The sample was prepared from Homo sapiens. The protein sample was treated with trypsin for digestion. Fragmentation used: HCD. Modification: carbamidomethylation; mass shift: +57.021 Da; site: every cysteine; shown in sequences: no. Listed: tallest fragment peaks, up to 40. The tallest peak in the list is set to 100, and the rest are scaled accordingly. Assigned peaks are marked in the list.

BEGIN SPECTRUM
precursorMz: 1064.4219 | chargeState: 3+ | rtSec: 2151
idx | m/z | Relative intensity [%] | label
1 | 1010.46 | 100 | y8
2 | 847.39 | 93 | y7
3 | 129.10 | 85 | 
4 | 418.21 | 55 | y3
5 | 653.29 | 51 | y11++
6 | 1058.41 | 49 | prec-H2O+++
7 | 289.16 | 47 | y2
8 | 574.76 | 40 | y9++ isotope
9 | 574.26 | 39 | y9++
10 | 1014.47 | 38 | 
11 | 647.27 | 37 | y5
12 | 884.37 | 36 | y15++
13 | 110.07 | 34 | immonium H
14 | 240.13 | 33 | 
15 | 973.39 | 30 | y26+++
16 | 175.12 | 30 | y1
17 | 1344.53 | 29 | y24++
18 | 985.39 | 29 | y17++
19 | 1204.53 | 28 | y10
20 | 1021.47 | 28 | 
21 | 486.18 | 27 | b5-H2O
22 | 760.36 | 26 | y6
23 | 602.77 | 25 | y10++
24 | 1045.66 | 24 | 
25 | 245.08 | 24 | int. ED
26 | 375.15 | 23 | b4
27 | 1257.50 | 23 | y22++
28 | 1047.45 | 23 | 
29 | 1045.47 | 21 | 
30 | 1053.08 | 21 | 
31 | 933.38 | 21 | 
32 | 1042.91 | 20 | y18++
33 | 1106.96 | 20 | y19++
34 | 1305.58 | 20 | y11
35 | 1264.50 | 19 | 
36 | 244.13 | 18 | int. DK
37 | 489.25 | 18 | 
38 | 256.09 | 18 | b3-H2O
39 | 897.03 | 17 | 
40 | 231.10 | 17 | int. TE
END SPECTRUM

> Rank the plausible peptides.
1) GTDTESSGEDKDSDSMEDTGHYSINDENR (near certain)